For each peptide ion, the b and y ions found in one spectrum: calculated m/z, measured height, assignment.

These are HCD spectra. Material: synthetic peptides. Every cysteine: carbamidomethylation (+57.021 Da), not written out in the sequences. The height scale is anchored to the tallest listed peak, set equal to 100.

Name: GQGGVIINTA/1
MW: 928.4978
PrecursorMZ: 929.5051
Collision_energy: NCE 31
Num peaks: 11
186.09 22 b2
191.10 10 y2
243.11 13 b3
300.13 17 b4
305.15 23 y3
399.20 96 b5
418.23 7 y4
512.28 100 b6
531.31 15 y5
625.37 37 b7
739.41 6 b8

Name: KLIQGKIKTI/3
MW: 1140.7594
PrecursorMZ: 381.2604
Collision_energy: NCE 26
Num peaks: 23
132.10 42 y1
233.15 30 y2
237.67 3 y4^2+
242.19 30 b2
301.72 4 y5^2+
330.23 8 y6^2+
355.27 14 b3
361.24 24 y3
391.27 4 b7^2+
394.26 32 y7^2+
450.80 74 y8^2+
455.32 47 b8^2+
474.33 25 y4
483.33 7 b4
505.84 22 b9^2+
507.34 100 y9^2+
540.35 16 b5
602.42 5 y5
659.45 43 y6
668.45 16 b6
781.53 20 b7
787.50 46 y7
900.59 14 y8

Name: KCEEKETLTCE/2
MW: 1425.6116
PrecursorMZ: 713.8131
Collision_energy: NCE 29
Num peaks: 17
148.06 7 y1
289.13 11 b2
308.09 100 y2
409.14 47 y3
418.18 8 b3
547.22 7 b4
560.27 13 b9^2+
623.27 10 y5
640.29 33 b10^2+
675.31 9 b5
804.36 6 b6
880.41 7 y7
905.40 11 b7
1018.49 37 b8
1119.54 36 b9
1138.49 10 y9
1298.52 22 y10

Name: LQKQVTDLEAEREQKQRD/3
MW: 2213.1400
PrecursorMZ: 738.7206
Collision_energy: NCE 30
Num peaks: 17
134.04 2 y1
242.15 40 b2
370.24 4 b3
480.25 2 y7^2+
498.30 17 b4
580.29 8 y9^2+
597.37 4 b5
628.33 2 b11^2+
644.82 2 y10^2+
674.36 3 y5
701.36 44 y11^2+
758.87 9 y12^2+
809.40 49 y13^2+
858.93 64 y14^2+
922.96 87 y15^2+
987.01 100 y16^2+
1051.04 3 y17^2+

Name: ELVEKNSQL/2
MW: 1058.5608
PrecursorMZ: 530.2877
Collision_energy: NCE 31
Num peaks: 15
132.10 41 y1
243.13 100 b2
260.16 8 y2
342.20 6 b3
400.71 12 b7^2+
409.22 6 y7^2+
461.24 6 y4
471.24 20 b4
589.33 55 y5
713.38 4 b6
718.37 82 y6
800.41 33 b7
817.44 92 y7
928.47 6 b8
930.53 4 y8

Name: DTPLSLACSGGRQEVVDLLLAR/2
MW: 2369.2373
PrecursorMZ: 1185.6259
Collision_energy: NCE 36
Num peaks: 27
175.12 34 y1
246.16 7 y2
314.13 5 b3
359.24 7 y3
427.22 3 b4
472.32 5 y4
514.25 6 b5
585.41 100 y5
698.37 2 b7
700.44 8 y6
713.41 3 y13^2+
756.93 2 y14^2+
786.38 1 b15^2+
799.50 5 y7
835.91 2 b16^2+
836.94 2 y15^2+
872.46 2 y16^2+
898.57 9 y8
929.00 2 y17^2+
945.43 2 b9
1027.61 3 y9
1077.59 11 y20^2+
1128.11 69 y21^2+
1155.67 13 y10
1215.58 5 b12
1670.82 8 b16
1785.84 20 b17

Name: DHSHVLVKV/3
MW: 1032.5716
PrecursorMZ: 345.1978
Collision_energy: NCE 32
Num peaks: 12
118.09 41 y1
173.13 9 y3^2+
239.10 11 b4^2+
246.18 100 y2
253.09 64 b2
288.63 11 b5^2+
340.13 40 b3
347.73 9 y6^2+
458.33 14 y4
477.18 46 b4
576.25 50 b5
689.34 15 b6

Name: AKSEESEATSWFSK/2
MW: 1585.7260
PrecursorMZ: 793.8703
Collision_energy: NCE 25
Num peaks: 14
200.14 67 b2
234.14 33 y2
381.21 33 y3
545.26 17 b5
654.32 17 y5
755.37 17 y6
758.35 17 y13^2+
826.41 33 y7
955.45 17 y8
1042.48 50 y9
1171.53 33 y10
1300.57 17 y11
1353.60 17 b12
1387.60 100 y12

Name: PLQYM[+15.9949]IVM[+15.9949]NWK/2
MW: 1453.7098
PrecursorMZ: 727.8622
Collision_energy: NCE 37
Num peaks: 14
147.11 23 y1
211.14 93 b2
333.19 45 y2
339.20 100 b3
447.24 44 y3
502.27 21 b4
594.27 50 y4
649.30 26 b5
693.34 48 y5
762.39 22 b6
806.42 27 y6
861.45 10 b7
953.46 14 y7
1244.58 3 y9

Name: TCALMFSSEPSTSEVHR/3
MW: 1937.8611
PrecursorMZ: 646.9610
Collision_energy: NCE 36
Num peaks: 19
175.12 15 y1
262.09 17 b2
312.18 7 y2
333.12 27 b3
411.25 10 y3
446.21 11 b4
456.73 18 y8^2+
540.29 6 y4
577.25 9 b5
627.32 17 y5
724.32 2 b6
728.37 17 y6
815.40 24 y7
912.45 100 y8
1041.50 8 y9
1128.53 7 y10
1215.56 10 y11
1362.63 2 y12
1493.67 1 y13